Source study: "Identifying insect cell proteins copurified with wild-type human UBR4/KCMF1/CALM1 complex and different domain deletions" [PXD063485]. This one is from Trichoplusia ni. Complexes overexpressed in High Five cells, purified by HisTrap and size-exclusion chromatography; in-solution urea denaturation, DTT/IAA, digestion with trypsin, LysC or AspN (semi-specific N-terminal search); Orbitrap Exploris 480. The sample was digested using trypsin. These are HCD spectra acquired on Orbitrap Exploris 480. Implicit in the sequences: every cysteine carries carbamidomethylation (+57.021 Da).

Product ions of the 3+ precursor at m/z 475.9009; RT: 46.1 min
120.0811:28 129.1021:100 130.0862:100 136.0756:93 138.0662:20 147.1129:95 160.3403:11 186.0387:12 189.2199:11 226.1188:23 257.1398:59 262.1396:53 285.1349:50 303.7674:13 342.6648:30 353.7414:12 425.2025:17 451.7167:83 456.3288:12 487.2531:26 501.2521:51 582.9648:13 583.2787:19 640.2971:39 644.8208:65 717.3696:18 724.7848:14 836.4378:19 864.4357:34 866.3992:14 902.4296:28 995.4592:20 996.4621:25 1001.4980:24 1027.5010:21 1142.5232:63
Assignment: HFENRFAVYDK
Match confidence: secure, 99%
Alternatives: -
Molecular formula: C66H92N18O18
Precursor mass error: -2.0 ppm
Intensity explained: 70%
Bond coverage: 7 of 10
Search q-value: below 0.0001
From protein: Uncharacterized protein LOC113498627 (LOC113498627, A0A7E5W1L2)
Residues: 1618-1628
Species: Trichoplusia ni
Observed mass: 1424.681 Da
Ion assignments:
* 147.1129 = y(1)
* 262.1396 = y(2)
* 425.2025 = y(3)
* 644.8208 = y(10)++
* 285.1349 = b(2)
* 342.6648 = b(5)++
* 902.4296 = b(7)
* 451.7167 = b(7)++
* 1001.4980 = b(8)
* 501.2521 = b(8)++
* 640.2971 = b(10)++
* 129.1021 = y(1)-H2O
* 130.0862 = y(1)-NH3
* 257.1398 = a(2)
* 120.0811 = immonium F
* 136.0756 = immonium Y